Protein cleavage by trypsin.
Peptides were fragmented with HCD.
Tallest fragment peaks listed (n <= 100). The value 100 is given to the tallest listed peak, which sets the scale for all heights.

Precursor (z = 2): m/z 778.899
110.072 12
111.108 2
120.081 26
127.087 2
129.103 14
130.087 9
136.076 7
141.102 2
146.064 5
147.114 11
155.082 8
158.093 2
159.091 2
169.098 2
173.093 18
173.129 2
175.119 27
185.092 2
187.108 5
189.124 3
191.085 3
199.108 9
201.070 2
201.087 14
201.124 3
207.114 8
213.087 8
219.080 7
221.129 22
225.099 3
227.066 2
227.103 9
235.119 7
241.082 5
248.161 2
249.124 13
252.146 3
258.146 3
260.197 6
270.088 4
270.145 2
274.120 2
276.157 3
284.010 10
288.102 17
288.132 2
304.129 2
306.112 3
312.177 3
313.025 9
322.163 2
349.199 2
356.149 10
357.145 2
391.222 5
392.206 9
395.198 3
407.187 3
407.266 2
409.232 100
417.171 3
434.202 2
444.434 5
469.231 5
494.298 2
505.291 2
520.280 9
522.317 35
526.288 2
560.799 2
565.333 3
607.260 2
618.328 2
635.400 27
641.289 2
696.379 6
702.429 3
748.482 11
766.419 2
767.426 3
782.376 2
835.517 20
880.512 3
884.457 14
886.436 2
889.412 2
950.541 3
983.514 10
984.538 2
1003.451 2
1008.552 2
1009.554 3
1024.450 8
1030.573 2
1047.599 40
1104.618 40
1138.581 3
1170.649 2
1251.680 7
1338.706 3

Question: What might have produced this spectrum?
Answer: MSSFGPDSLLLPHR - 99%

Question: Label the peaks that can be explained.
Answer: {"y3": 409.232, "y10": 1104.618, "y9": 1047.599, "y4": 522.317, "y1": 175.119, "y5": 635.400, "immonium F": 120.081, "y7": 835.517, "b3-H2O": 288.102, "immonium H": 110.072, "y6": 748.482, "y3-NH3": 392.206, "internal PD": 213.087, "internal GP": 155.082, "y11": 1251.680, "b2": 219.080, "internal PH": 235.119, "y3-H2O": 391.222, "b3": 306.112, "internal SL": 201.124, "y2": 312.177, "y8": 950.541, "a2": 191.085, "y12": 1338.706, "internal GP-CO": 127.087, "y4-NH3": 505.291, "b6": 607.260, "internal PD-CO": 185.092, "b2-H2O": 201.070, "internal SL-CO": 173.129, "y9-NH3": 1030.573, "y1-NH3": 158.093, "internal PDSLL": 526.288}

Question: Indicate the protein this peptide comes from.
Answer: E3 ubiquitin-protein ligase HERC2 (HERC2, O95714), residues 4451 to 4464.